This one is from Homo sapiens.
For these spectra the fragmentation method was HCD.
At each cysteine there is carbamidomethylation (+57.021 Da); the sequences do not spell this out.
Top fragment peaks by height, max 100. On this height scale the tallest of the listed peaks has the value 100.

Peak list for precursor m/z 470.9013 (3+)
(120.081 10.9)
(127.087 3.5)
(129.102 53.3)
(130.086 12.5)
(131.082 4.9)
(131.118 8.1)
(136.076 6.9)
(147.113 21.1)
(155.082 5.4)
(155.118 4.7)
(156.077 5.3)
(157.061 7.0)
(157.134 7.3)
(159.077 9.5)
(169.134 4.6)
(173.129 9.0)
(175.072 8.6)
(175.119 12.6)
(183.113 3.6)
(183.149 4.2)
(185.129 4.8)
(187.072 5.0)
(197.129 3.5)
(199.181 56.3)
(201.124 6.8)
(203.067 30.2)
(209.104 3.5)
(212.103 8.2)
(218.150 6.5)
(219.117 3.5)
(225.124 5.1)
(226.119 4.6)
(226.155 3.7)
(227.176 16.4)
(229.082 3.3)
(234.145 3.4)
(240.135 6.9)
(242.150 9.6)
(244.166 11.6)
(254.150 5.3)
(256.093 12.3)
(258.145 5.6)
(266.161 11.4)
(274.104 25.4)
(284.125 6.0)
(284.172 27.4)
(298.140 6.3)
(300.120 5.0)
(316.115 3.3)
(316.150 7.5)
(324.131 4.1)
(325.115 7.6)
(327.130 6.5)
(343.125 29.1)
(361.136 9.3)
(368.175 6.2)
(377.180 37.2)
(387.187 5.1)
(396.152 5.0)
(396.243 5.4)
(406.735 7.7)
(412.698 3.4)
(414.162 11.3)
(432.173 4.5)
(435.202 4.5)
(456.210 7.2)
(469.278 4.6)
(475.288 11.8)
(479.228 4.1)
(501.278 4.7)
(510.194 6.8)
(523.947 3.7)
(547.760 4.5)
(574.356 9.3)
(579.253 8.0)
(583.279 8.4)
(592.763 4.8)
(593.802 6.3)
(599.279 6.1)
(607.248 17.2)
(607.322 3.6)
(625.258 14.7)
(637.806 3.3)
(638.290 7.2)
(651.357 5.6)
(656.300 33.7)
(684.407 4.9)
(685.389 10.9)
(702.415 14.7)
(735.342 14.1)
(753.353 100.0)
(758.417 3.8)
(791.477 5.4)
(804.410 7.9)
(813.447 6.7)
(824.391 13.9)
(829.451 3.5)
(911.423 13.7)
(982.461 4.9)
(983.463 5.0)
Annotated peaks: {"y1+ +K": 147.113, "y2+ +H": 284.172, "y5+ +EGE": 599.279, "y6+ +G": 656.300, "y7+ +P": 753.353, "y7++": 377.180, "y8+ +A": 824.391, "y8++": 412.698, "y9+ +S": 911.423, "y9++": 456.210, "y10+ +A": 982.461, "y12++ +SD": 592.763, "b2+ +IL": 227.176, "y1-H2O+": 129.102, "y1-NH3+": 130.086, "y2-H2O+": 266.161, "y6-H2O+": 638.290, "y7-H2O+": 735.342, "y7-H2O++": 368.175, "a2+": 199.181, "int. APG": 226.119, "int. SDA-H2O": 256.093, "int. SDA": 274.104, "int. PGE": 284.125, "int. LSD-H2O": 298.140, "int. EGE": 316.115, "int. LSD": 316.150, "int. GEH": 324.131, "int. SDAS": 361.136, "int. LSDA": 387.187, "int. PGEGEH": 607.248, "y10+ iso1": 983.463}
Top hit: ILSDASAPGEGEHK
Match confidence: confident
Also possible: none in contention
Chemical formula: C59H95N17O23
Calculated monoisotopic mass: 1409.6787 Da
Cleavages seen: 9 of 13
From protein: 5'-3' exoribonuclease 2 (XRN2, Q9H0D6)
Taxon: Homo sapiens
Neutral mass: 1409.682 Da
Order not shown by the fragments: S3-D4, E10-E12